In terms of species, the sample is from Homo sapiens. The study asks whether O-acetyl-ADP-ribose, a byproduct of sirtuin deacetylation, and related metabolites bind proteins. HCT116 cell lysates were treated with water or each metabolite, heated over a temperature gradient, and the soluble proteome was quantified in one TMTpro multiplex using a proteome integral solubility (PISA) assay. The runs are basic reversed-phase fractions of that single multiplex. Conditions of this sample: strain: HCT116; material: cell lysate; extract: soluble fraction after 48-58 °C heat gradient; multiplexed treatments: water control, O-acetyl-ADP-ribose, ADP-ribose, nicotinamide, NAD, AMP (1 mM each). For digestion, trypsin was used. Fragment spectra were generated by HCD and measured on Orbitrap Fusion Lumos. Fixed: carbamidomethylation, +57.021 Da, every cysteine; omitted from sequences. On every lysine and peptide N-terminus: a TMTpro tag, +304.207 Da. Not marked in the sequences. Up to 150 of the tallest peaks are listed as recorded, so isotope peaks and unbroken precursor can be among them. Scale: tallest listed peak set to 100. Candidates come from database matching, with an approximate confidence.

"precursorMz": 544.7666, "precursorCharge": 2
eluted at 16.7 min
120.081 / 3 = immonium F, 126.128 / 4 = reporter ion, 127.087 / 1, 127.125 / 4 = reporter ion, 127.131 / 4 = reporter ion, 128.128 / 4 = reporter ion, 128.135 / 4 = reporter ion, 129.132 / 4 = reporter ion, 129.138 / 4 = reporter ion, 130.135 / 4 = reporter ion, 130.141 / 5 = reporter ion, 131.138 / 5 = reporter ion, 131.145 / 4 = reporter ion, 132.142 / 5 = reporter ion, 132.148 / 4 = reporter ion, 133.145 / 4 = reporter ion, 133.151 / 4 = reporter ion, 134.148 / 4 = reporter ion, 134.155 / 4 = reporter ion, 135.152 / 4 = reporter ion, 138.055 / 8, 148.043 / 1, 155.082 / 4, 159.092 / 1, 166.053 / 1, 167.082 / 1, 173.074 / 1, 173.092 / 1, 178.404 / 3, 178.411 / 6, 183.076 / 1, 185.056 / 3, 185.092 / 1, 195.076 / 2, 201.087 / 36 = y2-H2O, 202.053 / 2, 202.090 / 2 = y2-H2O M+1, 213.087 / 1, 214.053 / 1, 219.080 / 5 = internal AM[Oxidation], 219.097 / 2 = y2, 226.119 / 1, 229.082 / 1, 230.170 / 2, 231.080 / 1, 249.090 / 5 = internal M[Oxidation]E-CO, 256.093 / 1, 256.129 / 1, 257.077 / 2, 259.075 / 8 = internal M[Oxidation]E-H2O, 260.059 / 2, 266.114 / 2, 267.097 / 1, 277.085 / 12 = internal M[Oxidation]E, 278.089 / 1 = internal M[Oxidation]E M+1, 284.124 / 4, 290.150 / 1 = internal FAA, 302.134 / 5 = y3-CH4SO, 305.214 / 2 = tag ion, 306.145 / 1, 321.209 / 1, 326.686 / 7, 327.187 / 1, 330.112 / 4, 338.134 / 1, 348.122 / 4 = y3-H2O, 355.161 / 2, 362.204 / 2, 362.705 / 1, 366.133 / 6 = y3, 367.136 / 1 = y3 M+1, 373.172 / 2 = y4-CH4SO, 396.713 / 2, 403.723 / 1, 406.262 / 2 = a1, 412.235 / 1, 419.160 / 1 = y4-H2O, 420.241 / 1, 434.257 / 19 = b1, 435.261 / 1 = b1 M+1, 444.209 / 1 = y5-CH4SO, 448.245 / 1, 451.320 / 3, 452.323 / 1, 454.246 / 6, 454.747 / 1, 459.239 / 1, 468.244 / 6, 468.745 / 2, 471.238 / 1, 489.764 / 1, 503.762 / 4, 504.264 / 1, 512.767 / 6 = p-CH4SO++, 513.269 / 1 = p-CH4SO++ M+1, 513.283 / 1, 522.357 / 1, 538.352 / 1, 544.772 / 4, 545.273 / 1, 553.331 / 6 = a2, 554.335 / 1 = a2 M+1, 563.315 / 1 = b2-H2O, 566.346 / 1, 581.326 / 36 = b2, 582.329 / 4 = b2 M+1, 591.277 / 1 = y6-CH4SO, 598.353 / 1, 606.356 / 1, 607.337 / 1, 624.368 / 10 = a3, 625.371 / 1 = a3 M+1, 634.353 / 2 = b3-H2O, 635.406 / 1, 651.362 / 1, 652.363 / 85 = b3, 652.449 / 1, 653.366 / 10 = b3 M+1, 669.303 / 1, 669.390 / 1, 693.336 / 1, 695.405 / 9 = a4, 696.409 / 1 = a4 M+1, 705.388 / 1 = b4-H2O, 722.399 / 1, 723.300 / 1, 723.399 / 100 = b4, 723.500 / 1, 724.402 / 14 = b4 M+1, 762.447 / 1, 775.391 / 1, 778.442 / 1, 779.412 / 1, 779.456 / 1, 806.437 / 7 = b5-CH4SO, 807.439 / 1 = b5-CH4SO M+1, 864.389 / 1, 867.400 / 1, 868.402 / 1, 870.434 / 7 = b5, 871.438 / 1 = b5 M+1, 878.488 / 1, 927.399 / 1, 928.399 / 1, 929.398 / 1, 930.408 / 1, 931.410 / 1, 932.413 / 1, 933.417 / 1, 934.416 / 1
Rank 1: EFAAM[Oxidation]EA
Reliability: very strong
Mods: oxidation on M5
Molecular formula: C41[13C]7H74N8[15N]2O16S
Calculated monoisotopic mass: 1087.5181 Da
Intensity explained: 79%
Bonds covered: 5 of 6
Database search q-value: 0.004
Protein match: WW domain-binding protein 4 (WBP4, O75554)
Protein positions: 64-70
Termini: one end was not made by the enzyme
Order not shown by the fragments: E6-A7